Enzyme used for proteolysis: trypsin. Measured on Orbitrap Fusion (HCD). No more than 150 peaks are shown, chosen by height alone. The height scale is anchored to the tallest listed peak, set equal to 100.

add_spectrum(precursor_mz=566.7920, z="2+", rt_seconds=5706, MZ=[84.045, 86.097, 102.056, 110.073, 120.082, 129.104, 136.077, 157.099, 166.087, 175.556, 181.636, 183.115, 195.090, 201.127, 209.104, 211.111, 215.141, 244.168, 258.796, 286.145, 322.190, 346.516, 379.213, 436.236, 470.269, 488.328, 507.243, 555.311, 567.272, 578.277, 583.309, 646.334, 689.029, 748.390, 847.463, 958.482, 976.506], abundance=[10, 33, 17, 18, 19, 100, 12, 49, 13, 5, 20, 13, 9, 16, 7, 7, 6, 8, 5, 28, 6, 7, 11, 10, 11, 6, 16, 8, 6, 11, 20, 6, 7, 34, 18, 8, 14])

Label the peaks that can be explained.
84.045 immonium E-H2O | 86.097 immonium L/I | 102.056 immonium E | 110.073 immonium H | 120.082 immonium F | 129.104 a2 | 157.099 b2 | 166.087 y1 | 195.090 int. HG | 286.145 b3 | 322.190 int. LAH | 379.213 int. GLAH | 507.243 y4 | 578.277 y5 | 748.390 y7 | 847.463 y8 | 958.482 y9-H2O | 976.506 y9

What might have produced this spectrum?
#1 GVEVGLAHGFF (0.99)

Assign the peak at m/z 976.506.
The peak at m/z 976.506 is the ion y9, which here means the last 9 residues (EVGLAHGFF), charge 1+.

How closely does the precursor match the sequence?
That is an error of -1.6 ppm, since the calculated m/z is 566.7929.

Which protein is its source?
Photosystem I reaction center subunit XI, chloroplastic (PSAL, Q9SUI4), residues 104 to 114.